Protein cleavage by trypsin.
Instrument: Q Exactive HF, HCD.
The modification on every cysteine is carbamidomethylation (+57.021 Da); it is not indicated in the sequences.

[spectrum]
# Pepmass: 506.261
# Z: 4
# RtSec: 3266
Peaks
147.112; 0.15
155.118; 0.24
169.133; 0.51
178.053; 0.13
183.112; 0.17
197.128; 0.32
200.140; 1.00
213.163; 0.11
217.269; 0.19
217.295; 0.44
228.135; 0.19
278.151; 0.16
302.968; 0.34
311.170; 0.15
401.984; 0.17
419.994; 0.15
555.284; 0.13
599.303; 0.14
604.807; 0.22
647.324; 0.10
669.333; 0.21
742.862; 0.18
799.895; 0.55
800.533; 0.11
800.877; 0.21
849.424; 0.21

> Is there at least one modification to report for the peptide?
None to report.

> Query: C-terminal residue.
Lysine, i.e. K.

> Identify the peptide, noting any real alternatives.
NLPVNFEVARESGPPHMK
Confidence in the match: secure

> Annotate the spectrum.
y1 = 147.112 | internal-PV-CO = 169.133 | internal-PV = 197.128 | a2 = 200.140 | b2 = 228.135 | y2 = 278.151 | internal-PVN = 311.170 | y10++ = 555.284 | y11++ = 604.807 | y12++ = 669.333 | y13++ = 742.862 | y14++ = 799.895 | y15++ = 849.424

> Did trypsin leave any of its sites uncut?
1, after R10.

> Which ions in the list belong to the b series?
b2.